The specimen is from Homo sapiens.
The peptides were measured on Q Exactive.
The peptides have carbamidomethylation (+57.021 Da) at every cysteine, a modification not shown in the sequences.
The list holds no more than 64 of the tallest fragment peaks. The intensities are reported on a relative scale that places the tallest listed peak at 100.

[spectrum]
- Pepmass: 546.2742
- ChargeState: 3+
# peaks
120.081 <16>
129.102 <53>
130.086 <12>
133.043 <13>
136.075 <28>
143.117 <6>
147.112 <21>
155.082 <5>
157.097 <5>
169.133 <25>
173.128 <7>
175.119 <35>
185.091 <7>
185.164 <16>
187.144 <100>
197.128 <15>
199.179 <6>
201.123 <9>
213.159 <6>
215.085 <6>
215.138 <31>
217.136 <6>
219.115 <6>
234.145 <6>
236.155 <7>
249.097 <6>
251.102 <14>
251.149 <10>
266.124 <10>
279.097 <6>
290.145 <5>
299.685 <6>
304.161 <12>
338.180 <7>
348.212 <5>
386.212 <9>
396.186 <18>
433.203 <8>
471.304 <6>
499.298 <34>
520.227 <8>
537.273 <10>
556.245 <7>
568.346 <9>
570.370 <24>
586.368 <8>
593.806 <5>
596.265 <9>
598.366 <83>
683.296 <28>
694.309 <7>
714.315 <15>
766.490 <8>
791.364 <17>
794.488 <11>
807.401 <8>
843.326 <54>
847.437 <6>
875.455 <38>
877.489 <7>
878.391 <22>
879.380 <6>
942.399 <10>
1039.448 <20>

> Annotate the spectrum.
175.119 → y1
304.161 → y2
433.203 → y3
596.265 → y4
683.296 → y5
843.326 → y6
942.399 → y7
1039.448 → y8
520.227 → y8^2
386.212 → b3
499.298 → b4
598.366 → b5
299.685 → b5^2
348.212 → b6^2
794.488 → b7
593.806 → b10-H2O^2
471.304 → a4
570.370 → a5
766.490 → a7
133.043 → imm C(cam)
136.075 → imm Y

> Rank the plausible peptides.
RQTIVPVCSYEER
Confidence: almost certain